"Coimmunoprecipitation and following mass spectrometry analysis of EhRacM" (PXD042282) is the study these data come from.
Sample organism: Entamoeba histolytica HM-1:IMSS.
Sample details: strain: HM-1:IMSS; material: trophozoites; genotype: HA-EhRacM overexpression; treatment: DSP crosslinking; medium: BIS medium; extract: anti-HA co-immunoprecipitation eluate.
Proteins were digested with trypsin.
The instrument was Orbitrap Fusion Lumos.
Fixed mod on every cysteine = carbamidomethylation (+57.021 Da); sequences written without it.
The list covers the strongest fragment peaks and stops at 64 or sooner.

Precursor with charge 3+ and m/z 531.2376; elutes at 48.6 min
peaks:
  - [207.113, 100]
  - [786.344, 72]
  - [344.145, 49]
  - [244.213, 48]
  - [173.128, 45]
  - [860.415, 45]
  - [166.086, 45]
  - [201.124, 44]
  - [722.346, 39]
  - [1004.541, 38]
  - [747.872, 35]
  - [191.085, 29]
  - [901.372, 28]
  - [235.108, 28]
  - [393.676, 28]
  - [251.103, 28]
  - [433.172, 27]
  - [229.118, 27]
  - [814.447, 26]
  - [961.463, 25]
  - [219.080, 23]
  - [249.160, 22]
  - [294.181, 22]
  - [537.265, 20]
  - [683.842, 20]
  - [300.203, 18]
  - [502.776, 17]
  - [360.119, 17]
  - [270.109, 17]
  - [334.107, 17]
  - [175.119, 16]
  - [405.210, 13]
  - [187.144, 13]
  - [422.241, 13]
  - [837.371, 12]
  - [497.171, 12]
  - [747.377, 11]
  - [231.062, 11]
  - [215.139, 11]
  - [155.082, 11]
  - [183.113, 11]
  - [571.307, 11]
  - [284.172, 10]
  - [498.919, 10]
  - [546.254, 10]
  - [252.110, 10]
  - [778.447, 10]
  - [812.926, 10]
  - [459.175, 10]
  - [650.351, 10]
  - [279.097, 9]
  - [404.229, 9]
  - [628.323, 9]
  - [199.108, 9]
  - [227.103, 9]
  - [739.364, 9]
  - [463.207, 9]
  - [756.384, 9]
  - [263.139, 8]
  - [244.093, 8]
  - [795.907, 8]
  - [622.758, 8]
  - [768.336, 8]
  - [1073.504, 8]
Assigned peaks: y2 +HK 284.172; y6 786.344; y6(2+) 393.676; y7 +D 901.372; y10(2+) +DDI 622.758; b2 +AY 235.108; y6-CH4SO 722.346; y6-H2O 768.336; y7-CH4SO 837.371; a2 207.113; int(IDD) 344.145; int(DDID) 459.175
Proposed sequence: AYIDDIDPEEM(ox)HK
ID confidence: probable, 90%
Other possibilities: none found
Modified residues: oxidation on M11
Error: +2.4 ppm
Bond coverage: 5 of 12
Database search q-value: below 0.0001
Organism: Entamoeba histolytica
Precursor neutral mass: 1590.691 Da
Stretches of unproven order: A1-Y2, D4-I6, P8-M11, H12-K13
Likely co-fragmented peptide: M(ox)ADYLQQNHPEKLDQFK, 4+, precursor 531.01. Ions: b2 219.080; y2 294.181; b3 334.107; y3 422.241; b4 497.171; y4 537.265; y5 650.351; y6 778.447; y8 1004.541